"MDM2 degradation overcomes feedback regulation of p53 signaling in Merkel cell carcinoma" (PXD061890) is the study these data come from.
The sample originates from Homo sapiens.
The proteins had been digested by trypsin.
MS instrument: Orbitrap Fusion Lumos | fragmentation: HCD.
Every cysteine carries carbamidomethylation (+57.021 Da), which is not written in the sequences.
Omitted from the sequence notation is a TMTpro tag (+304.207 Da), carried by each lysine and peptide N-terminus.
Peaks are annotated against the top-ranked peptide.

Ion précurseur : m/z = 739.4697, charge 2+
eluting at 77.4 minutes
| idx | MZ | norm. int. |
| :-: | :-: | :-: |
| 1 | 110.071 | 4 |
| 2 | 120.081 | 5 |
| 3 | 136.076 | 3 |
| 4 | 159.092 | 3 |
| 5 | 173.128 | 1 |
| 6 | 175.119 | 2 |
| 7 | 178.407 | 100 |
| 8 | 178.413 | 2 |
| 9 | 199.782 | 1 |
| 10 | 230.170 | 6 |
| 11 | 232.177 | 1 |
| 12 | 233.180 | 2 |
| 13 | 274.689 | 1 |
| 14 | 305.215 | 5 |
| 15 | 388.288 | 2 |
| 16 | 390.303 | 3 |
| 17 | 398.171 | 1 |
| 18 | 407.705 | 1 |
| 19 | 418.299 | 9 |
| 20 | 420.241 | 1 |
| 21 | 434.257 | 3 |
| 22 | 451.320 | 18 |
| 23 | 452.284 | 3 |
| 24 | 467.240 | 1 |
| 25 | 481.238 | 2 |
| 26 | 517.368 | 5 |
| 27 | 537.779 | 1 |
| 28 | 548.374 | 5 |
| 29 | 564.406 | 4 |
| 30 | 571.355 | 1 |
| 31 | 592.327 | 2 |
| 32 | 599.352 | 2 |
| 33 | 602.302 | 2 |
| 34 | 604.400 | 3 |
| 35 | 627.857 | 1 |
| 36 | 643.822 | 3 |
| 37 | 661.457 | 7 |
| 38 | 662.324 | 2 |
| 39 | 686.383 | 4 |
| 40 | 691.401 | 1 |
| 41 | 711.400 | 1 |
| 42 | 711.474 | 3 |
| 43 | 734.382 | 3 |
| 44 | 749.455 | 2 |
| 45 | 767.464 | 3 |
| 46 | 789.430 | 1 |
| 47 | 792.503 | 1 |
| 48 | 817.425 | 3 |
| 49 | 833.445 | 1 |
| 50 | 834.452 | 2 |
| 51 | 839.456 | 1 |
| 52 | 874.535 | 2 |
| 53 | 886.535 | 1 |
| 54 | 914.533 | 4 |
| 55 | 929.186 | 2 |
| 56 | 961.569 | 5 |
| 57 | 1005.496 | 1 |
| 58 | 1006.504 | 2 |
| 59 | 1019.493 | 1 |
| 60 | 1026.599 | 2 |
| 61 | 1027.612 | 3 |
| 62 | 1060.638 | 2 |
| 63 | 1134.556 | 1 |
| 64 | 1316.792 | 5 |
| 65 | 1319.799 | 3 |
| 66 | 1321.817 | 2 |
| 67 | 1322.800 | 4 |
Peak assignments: [(451.32, "y1"), (418.30, "b1"), (517.37, "b2"), (961.57, "y5"), (305.22, "whole tag"), (120.08, "immonium F"), (564.41, "y2"), (914.53, "b5"), (767.46, "b4"), (1027.61, "b6"), (711.47, "y3"), (136.08, "immonium Y"), (604.40, "b3"), (390.30, "a1"), (1060.64, "y6"), (874.54, "y4"), (749.46, "b4-H2O"), (886.54, "a5"), (398.17, "int(SYF)")]
Match: LVSYFIK
Reliability: 0.99
Modified residues: only the fixed ones
Theoretical neutral mass: 1476.9201 Da
Precursor mass error: +3.2 ppm
Explained intensity: 29%
From protein: Uridine phosphorylase 1 (UPP1, Q16831)
Observed mass: 1476.925 Da
Order taken from the database: none